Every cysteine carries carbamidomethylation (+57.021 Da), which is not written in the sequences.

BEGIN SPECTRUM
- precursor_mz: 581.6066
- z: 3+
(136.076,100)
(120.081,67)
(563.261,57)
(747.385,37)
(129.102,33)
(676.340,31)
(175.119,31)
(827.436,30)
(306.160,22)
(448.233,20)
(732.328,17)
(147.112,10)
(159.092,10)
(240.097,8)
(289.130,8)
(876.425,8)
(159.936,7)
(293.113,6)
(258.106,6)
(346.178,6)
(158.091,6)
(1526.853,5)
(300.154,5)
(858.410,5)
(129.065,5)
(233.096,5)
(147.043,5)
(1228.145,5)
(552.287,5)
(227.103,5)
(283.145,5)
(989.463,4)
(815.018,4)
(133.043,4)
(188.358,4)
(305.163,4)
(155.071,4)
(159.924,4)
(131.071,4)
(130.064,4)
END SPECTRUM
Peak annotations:
- y1, 175.119
- y3, 448.233
- y4, 563.261
- y5, 676.340
- y6, 747.385
- y7, 876.425
- b2, 258.106
- y1-NH3, 158.091
- y7-H2O, 858.410
- b2-H2O, 240.097
- YE internal, 293.113
- LGE internal, 300.154
- immonium F, 120.081
- immonium C(cam), 133.043
- immonium Y, 136.076
First choice: EQLGEFYEALDCLR
Certainty: very strong, 99%
Other contenders: none close
Formula: C76H115N19O26S | Cleavages seen: 7 of 13 | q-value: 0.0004

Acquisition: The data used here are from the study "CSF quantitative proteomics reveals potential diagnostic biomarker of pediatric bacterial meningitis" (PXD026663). Material from Homo sapiens was analysed. Conditions of this sample: material: cerebrospinal fluid. Enzyme used for proteolysis: trypsin. Instrument for these spectra: Q Exactive. Peaks come from MaxQuant's processed lists, in which most multiply charged fragments are given as 1+.